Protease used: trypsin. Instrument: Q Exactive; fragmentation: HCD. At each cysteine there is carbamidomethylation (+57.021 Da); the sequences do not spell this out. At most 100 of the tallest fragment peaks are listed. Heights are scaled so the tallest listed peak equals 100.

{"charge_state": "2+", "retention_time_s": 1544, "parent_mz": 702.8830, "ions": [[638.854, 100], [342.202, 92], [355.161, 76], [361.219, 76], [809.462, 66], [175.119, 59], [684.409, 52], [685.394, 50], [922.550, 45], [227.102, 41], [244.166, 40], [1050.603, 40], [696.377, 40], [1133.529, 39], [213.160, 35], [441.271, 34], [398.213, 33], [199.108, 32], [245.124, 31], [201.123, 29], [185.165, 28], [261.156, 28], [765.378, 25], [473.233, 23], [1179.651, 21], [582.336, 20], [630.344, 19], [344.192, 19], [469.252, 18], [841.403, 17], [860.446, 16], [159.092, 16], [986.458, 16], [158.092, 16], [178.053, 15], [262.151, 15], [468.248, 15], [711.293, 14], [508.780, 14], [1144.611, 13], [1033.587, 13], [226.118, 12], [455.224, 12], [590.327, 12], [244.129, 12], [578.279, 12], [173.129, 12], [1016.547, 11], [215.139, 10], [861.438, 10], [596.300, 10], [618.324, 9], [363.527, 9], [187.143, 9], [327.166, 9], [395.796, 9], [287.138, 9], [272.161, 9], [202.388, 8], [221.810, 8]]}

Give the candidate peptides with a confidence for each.
GAPEQILNLAHNK
Conf.: 99%

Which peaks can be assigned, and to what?
226.12,b3
244.13,y2-NH3
261.16,y2
327.17,a4
355.16,b4
398.21,y3
468.25,int. PEQI
469.25,y4
582.34,y5
590.33,y10 2+
596.30,b6
630.34,y11-NH3 2+
638.85,y11 2+
696.38,y6
809.46,y7
922.55,y8
1033.59,y9-NH3
1050.60,y9
1144.61,b11
1179.65,y10

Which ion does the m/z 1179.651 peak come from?
m/z 1179.651 is identified as y10, representing the last 10 residues (EQILNLAHNK), charge 1+.